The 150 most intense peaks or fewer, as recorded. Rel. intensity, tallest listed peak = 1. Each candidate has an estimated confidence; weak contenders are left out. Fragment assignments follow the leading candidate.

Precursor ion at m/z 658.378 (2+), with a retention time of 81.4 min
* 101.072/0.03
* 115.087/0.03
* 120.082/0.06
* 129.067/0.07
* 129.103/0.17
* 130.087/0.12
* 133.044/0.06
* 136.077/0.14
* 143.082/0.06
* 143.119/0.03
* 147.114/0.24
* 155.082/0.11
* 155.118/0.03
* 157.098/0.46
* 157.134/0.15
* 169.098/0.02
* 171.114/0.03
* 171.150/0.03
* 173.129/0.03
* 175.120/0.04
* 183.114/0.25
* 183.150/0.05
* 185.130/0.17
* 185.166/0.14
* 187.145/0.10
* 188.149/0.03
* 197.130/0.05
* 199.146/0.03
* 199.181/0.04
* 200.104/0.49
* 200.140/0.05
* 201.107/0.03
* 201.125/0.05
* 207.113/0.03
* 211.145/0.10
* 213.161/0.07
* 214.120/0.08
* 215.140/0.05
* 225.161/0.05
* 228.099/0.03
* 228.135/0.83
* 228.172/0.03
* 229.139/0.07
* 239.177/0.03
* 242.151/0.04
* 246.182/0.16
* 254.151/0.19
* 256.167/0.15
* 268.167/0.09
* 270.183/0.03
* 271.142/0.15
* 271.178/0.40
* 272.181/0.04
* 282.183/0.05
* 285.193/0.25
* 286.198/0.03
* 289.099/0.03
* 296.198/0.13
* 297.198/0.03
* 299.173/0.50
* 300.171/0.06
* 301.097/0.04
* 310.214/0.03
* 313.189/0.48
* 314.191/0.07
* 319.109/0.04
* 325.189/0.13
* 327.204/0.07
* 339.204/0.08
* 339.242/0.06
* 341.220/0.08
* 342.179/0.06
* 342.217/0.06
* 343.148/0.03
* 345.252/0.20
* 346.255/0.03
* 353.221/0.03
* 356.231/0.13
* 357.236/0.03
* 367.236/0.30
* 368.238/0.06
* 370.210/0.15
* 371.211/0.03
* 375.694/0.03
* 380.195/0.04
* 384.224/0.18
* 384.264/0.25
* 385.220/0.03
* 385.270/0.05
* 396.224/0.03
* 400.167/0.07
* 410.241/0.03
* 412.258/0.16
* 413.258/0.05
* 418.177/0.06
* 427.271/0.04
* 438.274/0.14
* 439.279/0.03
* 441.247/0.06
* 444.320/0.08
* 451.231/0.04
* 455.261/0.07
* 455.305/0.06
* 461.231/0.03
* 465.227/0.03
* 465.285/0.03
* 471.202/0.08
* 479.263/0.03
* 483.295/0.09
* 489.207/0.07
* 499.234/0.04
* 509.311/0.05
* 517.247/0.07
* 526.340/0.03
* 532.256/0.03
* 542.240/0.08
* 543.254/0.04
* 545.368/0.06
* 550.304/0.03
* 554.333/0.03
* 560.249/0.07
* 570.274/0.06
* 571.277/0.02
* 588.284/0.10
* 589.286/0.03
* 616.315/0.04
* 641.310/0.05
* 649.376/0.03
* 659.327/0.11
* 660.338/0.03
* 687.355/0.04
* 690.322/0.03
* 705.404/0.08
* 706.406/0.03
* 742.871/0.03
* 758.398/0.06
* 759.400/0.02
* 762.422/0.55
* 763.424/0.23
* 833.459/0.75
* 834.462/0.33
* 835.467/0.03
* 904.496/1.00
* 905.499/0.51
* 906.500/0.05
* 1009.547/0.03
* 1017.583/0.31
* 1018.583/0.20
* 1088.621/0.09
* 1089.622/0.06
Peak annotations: internal GA-CO at 101.07, internal AA-CO at 115.09, internal GA at 129.07, a2 at 129.10, y1-NH3 at 130.09, C(cam) immonium at 133.04, internal AA at 143.08, y1 at 147.11, b2 at 157.10, internal AL-CO at 157.13, internal VV-CO at 171.15, internal TV-CO at 173.13, internal TV-H2O at 183.11, internal AL at 185.13, internal VV at 199.15, internal GAA at 200.10, a3 at 200.14, internal GAA isotope at 201.11, internal TV at 201.13, b3 at 228.14, y2-H2O at 228.17, b3 isotope at 229.14, y2 at 246.18, internal AAL at 256.17, a4 at 271.18, a4 isotope at 272.18, internal AGC[+57.0215] at 289.10, b4 at 299.17, internal GC[+57.0215]T-H2O at 301.10, internal GAAL at 313.19, internal GAAL isotope at 314.19, internal GC[+57.0215]T at 319.11, internal AALA at 327.20, y3 at 345.25, y3 isotope at 346.26, a5 at 384.26, a5 isotope at 385.27, b5 at 412.26, b5 isotope at 413.26, internal GC[+57.0215]TV at 418.18, y4 at 444.32, b6-H2O at 465.29, b6 at 483.30, a7 at 526.34, y5 at 545.37, b7 at 554.33, prec-H2O++ at 649.38, y6 at 705.40, y6 isotope at 706.41, y7 at 762.42, y7 isotope at 763.42, y8 at 833.46, y8 isotope at 834.46, y8 2nd isotope at 835.47, y9 at 904.50, y9 isotope at 905.50, y9 2nd isotope at 906.50, y10 at 1017.58, y10 isotope at 1018.58, y11 at 1088.62, y11 isotope at 1089.62
Call: VGAALAAGC[+57.0215]TVVVK (prob. 99%)
Modifications: carbamidomethylation on C9; Backbone bonds with an ion: 12 of 13; From protein: Succinate-semialdehyde dehydrogenase, mitochondrial (ALDH5A1, P51649); Residues: 215-228; Organism: Homo sapiens; Precursor neutral mass: 1314.741 Da

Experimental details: The origin of the sample is Homo sapiens. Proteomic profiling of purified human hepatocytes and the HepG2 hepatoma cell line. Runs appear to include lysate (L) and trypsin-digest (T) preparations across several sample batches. Proteins were cut into peptides with trypsin. Fragmentation by HCD.